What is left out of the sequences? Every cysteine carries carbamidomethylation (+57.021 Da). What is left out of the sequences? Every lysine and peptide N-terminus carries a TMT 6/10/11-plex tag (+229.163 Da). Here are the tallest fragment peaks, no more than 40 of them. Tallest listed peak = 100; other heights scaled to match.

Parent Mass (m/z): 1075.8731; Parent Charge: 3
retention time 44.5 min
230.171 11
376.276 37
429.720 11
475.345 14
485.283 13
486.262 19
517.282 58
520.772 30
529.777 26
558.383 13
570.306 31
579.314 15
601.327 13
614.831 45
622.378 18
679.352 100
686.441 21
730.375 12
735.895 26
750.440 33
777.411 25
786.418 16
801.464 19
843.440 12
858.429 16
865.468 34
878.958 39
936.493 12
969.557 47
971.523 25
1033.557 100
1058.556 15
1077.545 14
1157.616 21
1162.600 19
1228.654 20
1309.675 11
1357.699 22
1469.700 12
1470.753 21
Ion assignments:
376.28 → y1+ +K
475.35 → y2+ +V
622.38 → y3+ +M[Oxidation]
750.44 → y4+ +Q
865.47 → y5+ +N[Deamidated]
1033.56 → y7+ +PA
517.28 → y7++
1162.60 → y8+ +E
1309.68 → y9+ +F
1469.70 → y10+ +C
601.33 → b3+ +AYH
730.38 → b4+ +E
858.43 → b5+ +Q
429.72 → b5++
971.52 → b6+ +L
486.26 → b6++
1058.56 → b7+ +S
529.78 → b7++
1157.62 → b8+ +V
579.31 → b8++
1228.65 → b9+ +A
614.83 → b9++
1357.70 → b10+ +E
679.35 → b10++
735.90 → b11++ +I
786.42 → b12++ +T
843.44 → b13++ +N
878.96 → b14++ +A
558.38 → y3-CH4SO+
686.44 → y4-CH4SO+
801.46 → y5-CH4SO+
969.56 → y7-CH4SO+
485.28 → y7-CH4SO++
520.77 → b7-H2O++
570.31 → b8-H2O++
777.41 → b12-H2O++
230.17 → whole tag
What it could be: {"AYHEQLSVAEITNACFEPAN[Deamidated]QM[Oxidation]VK": "secure, 98%"}
Precursor error: +2.7 ppm; Neutral mass: 3224.597 Da; Residues the ladder does not order: A1-H3, P18-A19

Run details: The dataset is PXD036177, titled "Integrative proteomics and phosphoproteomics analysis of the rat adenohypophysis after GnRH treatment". Sample species: Rattus norvegicus. Sample details: material: adenohypophysis; multiplexed conditions: negative control and GnRH (gonadorelin) treated. The proteins underwent trypsin digestion. Instrument: Q Exactive HF, HCD.